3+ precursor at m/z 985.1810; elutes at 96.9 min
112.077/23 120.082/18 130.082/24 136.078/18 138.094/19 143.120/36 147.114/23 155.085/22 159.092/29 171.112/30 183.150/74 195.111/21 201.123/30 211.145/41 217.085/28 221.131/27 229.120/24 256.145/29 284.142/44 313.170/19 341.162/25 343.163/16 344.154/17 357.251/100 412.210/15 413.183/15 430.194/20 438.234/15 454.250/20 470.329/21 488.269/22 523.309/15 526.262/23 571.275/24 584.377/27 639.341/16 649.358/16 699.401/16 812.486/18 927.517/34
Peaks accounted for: 147.114 = y1 | 357.251 = y3 | 470.329 = y4 | 584.377 = y5 | 699.401 = y6 | 812.486 = y7 | 927.517 = y8 | 171.112 = b2 | 143.120 = a2 | 341.162 = internal GPW | 343.163 = internal DIN | 430.194 = internal DINS | 526.262 = internal PWIE | 120.082 = Imm-F | 159.092 = Imm-W
Best match: GIDTFGPIGPWIETDINSIDLDNLPIK, 90%
PTMs: none | Molecular formula: C135H209N31O43 | Calculated mass: 2952.5121 Da | Error: +3.1 ppm | Share of listed intensity explained: 41% | Cleavages seen: 8 of 26 | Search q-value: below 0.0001 | Precursor neutral mass: 2952.521 Da | Residues the ladder does not order: G1-I2, D3-I19, P25-I26

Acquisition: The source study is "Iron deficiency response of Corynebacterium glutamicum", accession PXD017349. organism=Corynebacterium glutamicum ATCC 13032. The sample: strain: ATCC 13032; genotype: wild type; material: cells; medium: glucose minimal medium; time: late exponential phase; treatment: regular iron; dose: 36 µM iron. The protein sample was treated with trypsin for digestion. Source instrument: TripleTOF 6600.